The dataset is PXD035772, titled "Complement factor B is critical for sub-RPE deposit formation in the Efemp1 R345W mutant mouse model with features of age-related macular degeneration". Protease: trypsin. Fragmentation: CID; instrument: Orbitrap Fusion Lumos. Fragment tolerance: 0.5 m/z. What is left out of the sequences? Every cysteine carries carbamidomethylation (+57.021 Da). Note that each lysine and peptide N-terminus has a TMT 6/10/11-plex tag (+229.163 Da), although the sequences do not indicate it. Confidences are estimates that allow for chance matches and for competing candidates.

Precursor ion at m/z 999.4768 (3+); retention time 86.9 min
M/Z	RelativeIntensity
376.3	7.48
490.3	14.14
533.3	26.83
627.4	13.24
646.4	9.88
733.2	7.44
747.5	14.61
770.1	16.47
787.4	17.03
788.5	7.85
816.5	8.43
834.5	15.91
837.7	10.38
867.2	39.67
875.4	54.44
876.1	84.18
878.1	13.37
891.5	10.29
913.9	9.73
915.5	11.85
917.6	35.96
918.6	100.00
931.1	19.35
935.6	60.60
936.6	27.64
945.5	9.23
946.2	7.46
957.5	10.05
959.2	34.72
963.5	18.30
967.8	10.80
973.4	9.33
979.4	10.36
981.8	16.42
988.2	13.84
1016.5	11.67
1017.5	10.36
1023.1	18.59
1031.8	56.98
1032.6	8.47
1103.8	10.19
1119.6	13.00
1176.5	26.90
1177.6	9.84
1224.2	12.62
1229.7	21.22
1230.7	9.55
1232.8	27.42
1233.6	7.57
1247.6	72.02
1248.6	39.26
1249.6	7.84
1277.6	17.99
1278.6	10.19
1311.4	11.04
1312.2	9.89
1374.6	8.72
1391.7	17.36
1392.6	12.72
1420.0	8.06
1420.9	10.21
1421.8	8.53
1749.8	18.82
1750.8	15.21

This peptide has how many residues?
The peptide is 22 residues long.

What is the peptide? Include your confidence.
  TSDLTSTPSQPNFNTCTQCHNK - 99%

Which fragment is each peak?
y1 +K 376.3; y2 +N 490.3; y3 +H 627.4; y4 +C 787.4; y5 +Q 915.5; y6 +T 1016.5; y7 +C 1176.5; y8 +T 1277.6; y9 +N 1391.7; y10^2+ +F 770.1; y12 +PN 1749.8; y12^2+ 875.4; y15^2+ +PSQ 1031.8; y19^2+ 1232.8; b3 +TSD 533.3; b4 +L 646.4; b5 +T 747.5; b6 +S 834.5; b7 +T 935.6; b9 +PS 1119.6; b10 +Q 1247.6; b21^2+ 1311.4; y9-NH3 1374.6; b6-H2O 816.5; b7-H2O 917.6; b10-H2O 1229.7; y4 13C 788.5; b7 13C 936.6; y7 13C 1177.6; b10 13C 1248.6; y8 13C 1278.6; y9 13C 1392.6; y12 13C 1750.8

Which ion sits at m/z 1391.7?
The peak at m/z 1391.7 comes from y9, that is, the last 9 residues (NTCTQCHNK), charge 1+.

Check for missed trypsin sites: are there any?
Zero missed sites.

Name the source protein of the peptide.
Protein bassoon (Bsn, O88737), residues 172 to 193.

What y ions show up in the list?
y1, y2, y3, y4, y5, y6, y7, y8, y9, y10, y12, y15 and y19.